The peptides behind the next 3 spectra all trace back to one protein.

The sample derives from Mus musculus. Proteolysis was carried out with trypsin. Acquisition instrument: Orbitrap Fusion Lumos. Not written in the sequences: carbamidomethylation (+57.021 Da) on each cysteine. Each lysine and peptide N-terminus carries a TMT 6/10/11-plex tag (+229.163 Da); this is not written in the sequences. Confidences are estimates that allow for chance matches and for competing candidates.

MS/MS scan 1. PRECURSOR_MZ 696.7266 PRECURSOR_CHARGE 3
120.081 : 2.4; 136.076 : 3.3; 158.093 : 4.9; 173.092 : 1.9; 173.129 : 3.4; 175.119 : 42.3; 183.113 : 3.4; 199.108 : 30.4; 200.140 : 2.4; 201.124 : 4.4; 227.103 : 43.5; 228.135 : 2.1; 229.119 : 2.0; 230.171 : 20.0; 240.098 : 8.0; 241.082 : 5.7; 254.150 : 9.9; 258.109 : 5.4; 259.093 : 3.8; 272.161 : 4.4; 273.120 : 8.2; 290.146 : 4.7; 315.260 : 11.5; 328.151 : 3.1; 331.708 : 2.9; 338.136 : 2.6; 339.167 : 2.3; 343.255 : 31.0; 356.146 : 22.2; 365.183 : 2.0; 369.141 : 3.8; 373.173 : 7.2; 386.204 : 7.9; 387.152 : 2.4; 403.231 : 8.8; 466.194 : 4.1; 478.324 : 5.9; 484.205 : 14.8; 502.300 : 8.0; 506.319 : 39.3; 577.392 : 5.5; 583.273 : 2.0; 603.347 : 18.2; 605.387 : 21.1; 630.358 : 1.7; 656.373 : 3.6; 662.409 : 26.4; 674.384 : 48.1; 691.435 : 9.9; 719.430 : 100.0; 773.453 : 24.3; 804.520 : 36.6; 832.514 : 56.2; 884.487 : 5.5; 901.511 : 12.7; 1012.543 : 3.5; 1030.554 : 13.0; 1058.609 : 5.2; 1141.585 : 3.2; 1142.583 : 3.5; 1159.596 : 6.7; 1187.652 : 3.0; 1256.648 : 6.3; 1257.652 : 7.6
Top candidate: LYVGGLPEEQVATVLDR, almost certain, 99%
Fragment assignments:
120.081 : 2.4 (?); 136.076 : 3.3 (imm. Y); 158.093 : 4.9 (y1-NH3); 173.092 : 1.9 (AT internal); 173.129 : 3.4 (TV-CO internal); 175.119 : 42.3 (y1); 183.113 : 3.4 (TV-H2O internal); 199.108 : 30.4 (PE-CO internal); 200.140 : 2.4 (QV-CO internal); 201.124 : 4.4 (TV internal); 227.103 : 43.5 (PE internal); 228.135 : 2.1 (QV internal); 229.119 : 2.0 (LD internal); 230.171 : 20.0 (whole tag); 240.098 : 8.0 (EQ-H2O internal); 241.082 : 5.7 (EE-H2O internal); 254.150 : 9.9 (VAT-H2O internal); 258.109 : 5.4 (EQ internal); 259.093 : 3.8 (EE internal); 272.161 : 4.4 (VAT internal); 273.120 : 8.2 (y2-NH3); 290.146 : 4.7 (y2); 315.260 : 11.5 (a1); 328.151 : 3.1 (?); 331.708 : 2.9 (?); 338.136 : 2.6 (PEE-H2O internal); 339.167 : 2.3 (?); 343.255 : 31.0 (b1); 356.146 : 22.2 (PEE internal); 365.183 : 2.0 (?); 369.141 : 3.8 (EEQ-H2O internal); 373.173 : 7.2 (?); 386.204 : 7.9 (y3-NH3); 387.152 : 2.4 (EEQ internal); 403.231 : 8.8 (y3); 466.194 : 4.1 (?); 478.324 : 5.9 (a2); 484.205 : 14.8 (PEEQ internal); 502.300 : 8.0 (y4); 506.319 : 39.3 (b2); 577.392 : 5.5 (a3); 583.273 : 2.0 (PEEQV internal); 603.347 : 18.2 (y5); 605.387 : 21.1 (b3); 630.358 : 1.7 (?); 656.373 : 3.6 (y6-H2O); 662.409 : 26.4 (b4); 674.384 : 48.1 (y6); 691.435 : 9.9 (a5); 719.430 : 100.0 (b5); 773.453 : 24.3 (y7); 804.520 : 36.6 (a6); 832.514 : 56.2 (b6); 884.487 : 5.5 (y8-NH3); 901.511 : 12.7 (y8); 1012.543 : 3.5 (y9-H2O); 1030.554 : 13.0 (y9); 1058.609 : 5.2 (b8); 1141.585 : 3.2 (y10-H2O); 1142.583 : 3.5 (y10-H2O M+1); 1159.596 : 6.7 (y10); 1187.652 : 3.0 (b9); 1256.648 : 6.3 (y11); 1257.652 : 7.6 (y11 M+1)

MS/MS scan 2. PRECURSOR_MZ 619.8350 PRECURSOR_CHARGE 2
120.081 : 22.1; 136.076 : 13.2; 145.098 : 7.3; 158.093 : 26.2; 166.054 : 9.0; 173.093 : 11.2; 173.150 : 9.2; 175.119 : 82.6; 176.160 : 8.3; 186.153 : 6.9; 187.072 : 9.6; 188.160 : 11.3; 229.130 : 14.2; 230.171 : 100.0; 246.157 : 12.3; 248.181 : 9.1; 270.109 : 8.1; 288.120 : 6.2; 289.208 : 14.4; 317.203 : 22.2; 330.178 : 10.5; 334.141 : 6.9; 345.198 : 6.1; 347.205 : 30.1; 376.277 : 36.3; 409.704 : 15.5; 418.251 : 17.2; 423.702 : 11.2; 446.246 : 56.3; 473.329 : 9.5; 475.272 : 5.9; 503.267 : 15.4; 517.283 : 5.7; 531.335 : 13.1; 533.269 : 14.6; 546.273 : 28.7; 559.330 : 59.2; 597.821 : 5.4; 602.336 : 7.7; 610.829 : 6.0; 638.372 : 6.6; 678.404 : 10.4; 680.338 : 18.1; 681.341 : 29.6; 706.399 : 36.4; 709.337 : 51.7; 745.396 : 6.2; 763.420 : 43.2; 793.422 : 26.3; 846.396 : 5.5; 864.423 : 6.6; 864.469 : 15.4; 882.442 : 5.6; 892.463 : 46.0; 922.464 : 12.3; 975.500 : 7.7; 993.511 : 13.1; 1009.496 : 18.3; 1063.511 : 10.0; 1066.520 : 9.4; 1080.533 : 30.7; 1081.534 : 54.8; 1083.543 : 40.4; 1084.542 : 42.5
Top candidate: SELFGETAR, almost certain, 99%
Fragment assignments:
120.081 : 22.1 (imm. F); 136.076 : 13.2 (?); 145.098 : 7.3 (TA-CO internal); 158.093 : 26.2 (y1-NH3); 166.054 : 9.0 (?); 173.093 : 11.2 (TA internal); 173.150 : 9.2 (?); 175.119 : 82.6 (y1); 176.160 : 8.3 (?); 186.153 : 6.9 (?); 187.072 : 9.6 (GE internal); 188.160 : 11.3 (?); 229.130 : 14.2 (y2-NH3); 230.171 : 100.0 (whole tag); 246.157 : 12.3 (y2); 248.181 : 9.1 (?); 270.109 : 8.1 (GET-H2O internal); 288.120 : 6.2 (GET internal); 289.208 : 14.4 (a1); 317.203 : 22.2 (b1); 330.178 : 10.5 (y3-NH3); 334.141 : 6.9 (FGE internal); 345.198 : 6.1 (?); 347.205 : 30.1 (y3); 376.277 : 36.3 (?); 409.704 : 15.5 (?); 418.251 : 17.2 (a2); 423.702 : 11.2 (?); 446.246 : 56.3 (b2); 473.329 : 9.5 (?); 475.272 : 5.9 (?); 503.267 : 15.4 (?); 517.283 : 5.7 (?); 531.335 : 13.1 (a3); 533.269 : 14.6 (y5); 546.273 : 28.7 (?); 559.330 : 59.2 (b3); 597.821 : 5.4 (?); 602.336 : 7.7 (?); 610.829 : 6.0 (p-H2O^2); 638.372 : 6.6 (?); 678.404 : 10.4 (a4); 680.338 : 18.1 (y6); 681.341 : 29.6 (?); 706.399 : 36.4 (b4); 709.337 : 51.7 (?); 745.396 : 6.2 (?); 763.420 : 43.2 (b5); 793.422 : 26.3 (y7); 846.396 : 5.5 (?); 864.423 : 6.6 (?); 864.469 : 15.4 (a6); 882.442 : 5.6 (?); 892.463 : 46.0 (b6); 922.464 : 12.3 (y8); 975.500 : 7.7 (b7-H2O); 993.511 : 13.1 (b7); 1009.496 : 18.3 (?); 1063.511 : 10.0 (?); 1066.520 : 9.4 (?); 1080.533 : 30.7 (?); 1081.534 : 54.8 (?); 1083.543 : 40.4 (?); 1084.542 : 42.5 (?)

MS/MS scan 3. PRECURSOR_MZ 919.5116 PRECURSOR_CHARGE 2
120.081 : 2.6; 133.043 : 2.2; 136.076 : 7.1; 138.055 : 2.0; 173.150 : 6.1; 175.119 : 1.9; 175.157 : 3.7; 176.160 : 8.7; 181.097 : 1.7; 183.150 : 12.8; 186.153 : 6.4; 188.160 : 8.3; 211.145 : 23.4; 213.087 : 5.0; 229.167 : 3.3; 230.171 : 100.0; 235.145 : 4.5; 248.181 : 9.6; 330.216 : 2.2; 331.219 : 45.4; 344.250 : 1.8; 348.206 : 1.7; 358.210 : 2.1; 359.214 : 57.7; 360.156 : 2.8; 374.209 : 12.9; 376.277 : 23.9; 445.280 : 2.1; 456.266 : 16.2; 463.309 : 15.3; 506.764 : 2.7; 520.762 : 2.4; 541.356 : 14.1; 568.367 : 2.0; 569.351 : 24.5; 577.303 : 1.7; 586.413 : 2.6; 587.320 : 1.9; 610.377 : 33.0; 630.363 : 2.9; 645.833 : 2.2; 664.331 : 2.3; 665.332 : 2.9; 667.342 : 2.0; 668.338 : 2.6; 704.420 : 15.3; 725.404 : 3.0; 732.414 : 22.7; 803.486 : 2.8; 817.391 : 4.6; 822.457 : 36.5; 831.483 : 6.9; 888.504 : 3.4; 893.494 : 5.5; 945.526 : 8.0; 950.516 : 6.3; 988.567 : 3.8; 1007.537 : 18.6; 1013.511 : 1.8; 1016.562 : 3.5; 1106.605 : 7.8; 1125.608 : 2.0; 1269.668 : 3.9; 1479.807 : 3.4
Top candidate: EPLYVGGAPDFSK, almost certain, 99%
Fragment assignments:
120.081 : 2.6 (imm. F); 133.043 : 2.2 (?); 136.076 : 7.1 (imm. Y); 138.055 : 2.0 (?); 173.150 : 6.1 (?); 175.119 : 1.9 (?); 175.157 : 3.7 (?); 176.160 : 8.7 (?); 181.097 : 1.7 (?); 183.150 : 12.8 (PL-CO internal); 186.153 : 6.4 (?); 188.160 : 8.3 (?); 211.145 : 23.4 (PL internal); 213.087 : 5.0 (PD internal); 229.167 : 3.3 (?); 230.171 : 100.0 (whole tag); 235.145 : 4.5 (?); 248.181 : 9.6 (?); 330.216 : 2.2 (?); 331.219 : 45.4 (a1); 344.250 : 1.8 (?); 348.206 : 1.7 (?); 358.210 : 2.1 (?); 359.214 : 57.7 (b1); 360.156 : 2.8 (PDF internal); 374.209 : 12.9 (PLY internal); 376.277 : 23.9 (y1); 445.280 : 2.1 (?); 456.266 : 16.2 (b2); 463.309 : 15.3 (y2); 506.764 : 2.7 (?); 520.762 : 2.4 (?); 541.356 : 14.1 (a3); 568.367 : 2.0 (?); 569.351 : 24.5 (b3); 577.303 : 1.7 (?); 586.413 : 2.6 (?); 587.320 : 1.9 (PLYVGG internal); 610.377 : 33.0 (y3); 630.363 : 2.9 (?); 645.833 : 2.2 (?); 664.331 : 2.3 (?); 665.332 : 2.9 (?); 667.342 : 2.0 (?); 668.338 : 2.6 (?); 704.420 : 15.3 (a4); 725.404 : 3.0 (y4); 732.414 : 22.7 (b4); 803.486 : 2.8 (a5); 817.391 : 4.6 (?); 822.457 : 36.5 (y5); 831.483 : 6.9 (b5); 888.504 : 3.4 (b6); 893.494 : 5.5 (y6); 945.526 : 8.0 (b7); 950.516 : 6.3 (y7); 988.567 : 3.8 (a8); 1007.537 : 18.6 (y8); 1013.511 : 1.8 (?); 1016.562 : 3.5 (b8); 1106.605 : 7.8 (y9); 1125.608 : 2.0 (?); 1269.668 : 3.9 (y10); 1479.807 : 3.4 (y12)

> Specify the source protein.
Agrin (Agrn, A2ASQ1).